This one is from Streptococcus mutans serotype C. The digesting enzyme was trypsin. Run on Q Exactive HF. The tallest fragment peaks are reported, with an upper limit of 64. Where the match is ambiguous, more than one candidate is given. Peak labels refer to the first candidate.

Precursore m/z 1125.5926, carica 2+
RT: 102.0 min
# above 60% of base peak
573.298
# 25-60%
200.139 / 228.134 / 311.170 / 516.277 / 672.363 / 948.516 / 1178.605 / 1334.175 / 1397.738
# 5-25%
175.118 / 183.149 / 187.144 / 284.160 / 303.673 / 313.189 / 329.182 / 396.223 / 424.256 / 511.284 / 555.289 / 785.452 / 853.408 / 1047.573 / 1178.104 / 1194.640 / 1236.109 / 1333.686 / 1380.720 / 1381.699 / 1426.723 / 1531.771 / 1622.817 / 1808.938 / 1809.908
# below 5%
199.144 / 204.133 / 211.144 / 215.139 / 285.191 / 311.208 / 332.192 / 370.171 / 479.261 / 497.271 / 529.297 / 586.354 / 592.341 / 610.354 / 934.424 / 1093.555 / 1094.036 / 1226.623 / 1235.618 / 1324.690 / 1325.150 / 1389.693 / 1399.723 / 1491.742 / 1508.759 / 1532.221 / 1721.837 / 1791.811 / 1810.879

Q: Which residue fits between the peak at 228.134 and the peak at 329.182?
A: Observed difference: 101.048. Matching residue: threonine (T). Residue mass: 101.048.

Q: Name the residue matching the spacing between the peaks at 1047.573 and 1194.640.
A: The distance between the peaks is 147.067, which fits the residue mass of phenylalanine (F), 147.068.

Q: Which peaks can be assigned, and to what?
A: y2 +GK = 204.13; y4 +GA = 332.19; y6 +PS = 516.28; y7 +G = 573.30; y8 +V = 672.36; y9 +L = 785.45; y10 +Y = 948.52; y11 +V = 1047.57; y12 +F = 1194.64; y14 +GE = 1380.72; y15 +Q = 1508.76; y16 +N = 1622.82; y18 +SV = 1808.94; b2 +NI = 228.13; b3 +T = 329.18; b5 +IS = 529.30; y7-18 = 555.29; y15-17 = 1491.74; b3-18 = 311.17; b4-18 = 424.26; b5-18 = 511.28; b6-18 = 610.35; a2 = 200.14; internal IT-28 = 187.14; internal IT = 215.14; internal PSGAG = 370.17

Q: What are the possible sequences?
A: NITISVNQGEFVYLVGPSGAGK
Estimated confidence: 99%

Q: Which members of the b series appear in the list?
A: b2, b3 and b5.